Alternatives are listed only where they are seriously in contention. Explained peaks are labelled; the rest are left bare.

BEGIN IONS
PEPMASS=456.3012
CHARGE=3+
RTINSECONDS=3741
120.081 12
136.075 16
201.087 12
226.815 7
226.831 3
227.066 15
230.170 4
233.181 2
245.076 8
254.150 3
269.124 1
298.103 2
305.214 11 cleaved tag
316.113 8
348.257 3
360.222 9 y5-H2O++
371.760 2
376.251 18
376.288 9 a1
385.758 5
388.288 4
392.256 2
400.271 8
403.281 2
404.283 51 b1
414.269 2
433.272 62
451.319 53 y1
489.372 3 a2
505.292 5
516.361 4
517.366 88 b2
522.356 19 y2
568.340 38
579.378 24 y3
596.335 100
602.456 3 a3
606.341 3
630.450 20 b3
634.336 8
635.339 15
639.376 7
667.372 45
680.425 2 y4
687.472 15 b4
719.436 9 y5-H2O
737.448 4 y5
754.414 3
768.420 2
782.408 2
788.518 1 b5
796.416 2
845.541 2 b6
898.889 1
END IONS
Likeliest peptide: [+304.2071]-VLIGTGAK[+304.2071] (prob. 99%)
Modifications: a TMTpro tag on the N-terminus and a TMTpro tag on K8
Mass error: -1.7 ppm
Bond coverage: 7 of 7
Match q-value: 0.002
Source protein: Serine acetyltransferase (cysE, Q6MIN7)

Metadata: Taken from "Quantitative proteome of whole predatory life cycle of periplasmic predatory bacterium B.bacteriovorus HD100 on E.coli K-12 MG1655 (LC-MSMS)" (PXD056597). Taxonomy: Bdellovibrio bacteriovorus HD100. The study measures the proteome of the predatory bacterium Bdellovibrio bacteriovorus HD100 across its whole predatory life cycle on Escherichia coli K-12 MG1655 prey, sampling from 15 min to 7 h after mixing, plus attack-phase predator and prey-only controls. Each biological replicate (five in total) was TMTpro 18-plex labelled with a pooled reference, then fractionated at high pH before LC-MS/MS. Recorded for this sample: strain: HD100 and K-12 MG1655; material: cell pellet; genotype: wild type; medium: Ca/HEPES buffer. Enzyme used for proteolysis: trypsin. Instrument for these spectra: Orbitrap Fusion Lumos.